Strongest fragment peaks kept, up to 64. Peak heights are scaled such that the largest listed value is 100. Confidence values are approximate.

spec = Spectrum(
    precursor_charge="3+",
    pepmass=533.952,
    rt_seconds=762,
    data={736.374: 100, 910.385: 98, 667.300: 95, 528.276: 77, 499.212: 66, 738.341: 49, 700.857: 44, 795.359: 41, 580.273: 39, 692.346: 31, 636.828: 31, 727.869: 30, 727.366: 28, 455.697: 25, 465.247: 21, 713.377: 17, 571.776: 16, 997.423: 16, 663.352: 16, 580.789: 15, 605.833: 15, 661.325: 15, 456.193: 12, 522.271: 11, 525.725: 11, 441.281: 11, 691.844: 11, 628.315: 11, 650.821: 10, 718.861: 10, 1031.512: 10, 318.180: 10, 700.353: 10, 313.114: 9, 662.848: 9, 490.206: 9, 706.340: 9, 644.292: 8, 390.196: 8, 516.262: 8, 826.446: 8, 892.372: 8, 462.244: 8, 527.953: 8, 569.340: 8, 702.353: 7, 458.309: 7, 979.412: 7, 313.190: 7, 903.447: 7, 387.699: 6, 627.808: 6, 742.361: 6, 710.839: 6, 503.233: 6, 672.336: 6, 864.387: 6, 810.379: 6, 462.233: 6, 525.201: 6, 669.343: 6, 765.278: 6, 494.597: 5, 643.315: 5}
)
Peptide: KAQIQQEIRDNEK
P(correct): 99%
Elemental formula: C66H114N22O24; Monoisotopic mass: 1598.8376 Da; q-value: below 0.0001; Neutral mass: 1598.834 Da
Ion assignments: 390.196: y3 | 441.281: b4 | 516.262: y8(2+) | 527.953: precursor-18(3+) | 528.276: precursor-17(3+) | 569.340: b5 | 571.776: y9-17(2+) | 605.833: b10(2+) | 628.315: y10-17(2+) | 636.828: y10(2+) | 643.315: y5-18 | 644.292: y5-17 | 661.325: y5 | 662.848: b11(2+) | 691.844: y11-18(2+) | 692.346: y11-17(2+) | 700.857: y11(2+) | 718.861: b12-17(2+) | 727.366: b12(2+) | 727.869: y12-17(2+) | 736.374: y12(2+) | 826.446: b7 | 903.447: y7 | 1031.512: y8

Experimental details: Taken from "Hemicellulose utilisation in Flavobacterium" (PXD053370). Species sampled: Flavobacterium sp. F52. Recorded for this sample: material: whole cells; medium: minimal A medium with glucose. Cleaved with trypsin. Data were collected on Orbitrap Fusion.